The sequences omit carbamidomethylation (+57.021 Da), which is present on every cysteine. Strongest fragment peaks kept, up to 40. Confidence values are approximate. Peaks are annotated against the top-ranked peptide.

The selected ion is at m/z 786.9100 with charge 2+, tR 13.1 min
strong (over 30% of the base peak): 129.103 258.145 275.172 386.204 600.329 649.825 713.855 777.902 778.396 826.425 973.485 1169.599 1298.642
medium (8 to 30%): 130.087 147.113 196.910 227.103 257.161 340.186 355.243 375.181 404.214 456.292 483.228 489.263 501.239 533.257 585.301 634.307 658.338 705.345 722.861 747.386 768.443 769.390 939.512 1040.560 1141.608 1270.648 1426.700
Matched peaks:
- y1 +K, 147.113
- y2 +Q, 275.172
- y3 +E, 404.214
- y4 +E, 533.257
- y5 +T, 634.307
- y6 +L, 747.386
- y8 +PE, 973.485
- b3 +RMS, 375.181
- b5 +PK, 600.329
- b7 +PE, 826.425
- b8 +L, 939.512
- b9 +T, 1040.560
- b10 +E, 1169.599
- b10 2+, 585.301
- b11 +E, 1298.642
- b11 2+, 649.825
- b12 +Q, 1426.700
- b12 2+, 713.855
- y1-H2O, 129.103
- y1-NH3, 130.087
- y2-H2O, 257.161
- y2-NH3, 258.145
- y3-H2O, 386.204
- b6-H2O 2+, 340.186
- b12-NH3 2+, 705.345
- a10, 1141.608
- a11, 1270.648
- p-H2O 2+, 777.902
- p-NH3 2+, 778.396
- int. PE, 227.103
What it could be:
1. RMSPKPELTEEQK	0.99
Formula: C66H113N19O23S; Mass error: +4.9 ppm; Protein: Centrin-2 (CETN2, P41208); Protein positions: 18-30; Measured neutral mass: 1571.805 Da; Residues the ladder does not order: R1-S3, P4-K5, P6-E7

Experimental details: The sample under study is from Homo sapiens. Recorded for this sample: strain: HEK293; material: cells; extract: total proteome; method: SILAC labelling; fraction: 12. Enzyme used for proteolysis: trypsin. The peptide ions were fragmented by HCD.